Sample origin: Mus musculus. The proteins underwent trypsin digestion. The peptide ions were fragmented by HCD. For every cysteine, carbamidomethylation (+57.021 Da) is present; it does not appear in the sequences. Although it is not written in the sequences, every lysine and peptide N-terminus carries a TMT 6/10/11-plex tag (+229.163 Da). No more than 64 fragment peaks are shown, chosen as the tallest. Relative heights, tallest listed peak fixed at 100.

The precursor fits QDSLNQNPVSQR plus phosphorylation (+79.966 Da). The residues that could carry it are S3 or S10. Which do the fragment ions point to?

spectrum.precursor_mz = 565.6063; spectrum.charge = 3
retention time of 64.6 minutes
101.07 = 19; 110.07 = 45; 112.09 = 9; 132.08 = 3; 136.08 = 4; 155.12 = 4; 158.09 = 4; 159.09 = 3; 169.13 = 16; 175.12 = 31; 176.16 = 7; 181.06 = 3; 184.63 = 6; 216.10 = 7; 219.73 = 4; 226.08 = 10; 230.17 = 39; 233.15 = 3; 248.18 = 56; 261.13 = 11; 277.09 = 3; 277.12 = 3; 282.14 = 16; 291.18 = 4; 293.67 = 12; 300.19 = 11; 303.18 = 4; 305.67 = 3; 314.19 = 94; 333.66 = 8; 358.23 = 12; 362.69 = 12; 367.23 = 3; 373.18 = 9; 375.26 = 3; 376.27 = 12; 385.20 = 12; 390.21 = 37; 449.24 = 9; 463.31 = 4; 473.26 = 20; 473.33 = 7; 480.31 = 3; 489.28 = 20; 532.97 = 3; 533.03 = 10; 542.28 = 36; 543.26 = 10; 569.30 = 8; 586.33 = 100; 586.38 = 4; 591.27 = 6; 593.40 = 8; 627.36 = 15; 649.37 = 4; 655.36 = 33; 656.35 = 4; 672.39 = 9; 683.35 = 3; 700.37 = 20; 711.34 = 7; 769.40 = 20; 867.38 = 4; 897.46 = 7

The ions y3 at 390.21, y4 at 489.28 and y5 at 586.33 fit S3 and not S10. The site of modification is S3; the peptide is QDS[+79.9663]LNQNPVSQR.

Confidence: almost certain
Labelled peaks:
175.12  y1
303.18  y2
390.21  y3
489.28  y4
586.33  y5
293.67  y5^2
700.37  y6
358.23  b1
473.26  b2
867.38  b5
158.09  y1-17
373.18  y3-17
569.30  y5-17
683.35  y6-17
542.28  b3-98
655.36  b4-98
769.40  b5-98
897.46  b6-98
216.10  internal SQ
101.07  Q immonium
112.09  R-17 immonium
230.17  intact tag